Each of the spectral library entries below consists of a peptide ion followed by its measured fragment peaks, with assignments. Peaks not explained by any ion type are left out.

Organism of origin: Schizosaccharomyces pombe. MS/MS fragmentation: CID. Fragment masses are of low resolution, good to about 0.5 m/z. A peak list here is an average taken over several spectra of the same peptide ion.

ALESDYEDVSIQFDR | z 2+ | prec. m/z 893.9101
437.3 142 [y3]
565.4 526 [y4]
566.3 99 [y4 iso1]
678.4 165 [y5]
765.5 999 [y6]
766.4 189 [y6 iso1]
802.1 83 [y13++]
808.5 83 [b7]
864.4 158 [y7]
885.0 93 [prec-H2O++]
979.4 200 [y8]
980.5 67 [y8 iso1]
1004.3 136 [b9-H2O]
1022.3 591 [b9]
1023.4 111 [b9 iso1]
1108.4 190 [y9]
1204.4 212 [b11-H2O]
1205.4 85 [b11-H2O iso1]
1222.5 113 [b11]
1271.5 160 [y10]
1473.5 91 [y12]
P(correct): 99%

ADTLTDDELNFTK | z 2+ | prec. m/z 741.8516
383.2 92 [b4-H2O]
395.3 152 [y3]
509.4 295 [y4]
622.4 151 [y5]
639.9 485 [y11-H2O++]
649.0 145 [y11++]
697.4 95 [y12-H2O++]
706.2 356 [y12++]
714.2 102 [b7-H2O]
732.9 999 [prec-H2O++]
843.4 73 [b8-H2O]
861.5 72 [b8]
866.4 186 [y7]
956.4 110 [b9-H2O]
974.4 180 [b9]
981.5 458 [y8]
1082.4 827 [y9]
1083.5 145 [y9 iso1]
1088.4 117 [b10]
1195.6 91 [y10]
1235.5 124 [b11]
1336.5 72 [b12]
P(correct): 99%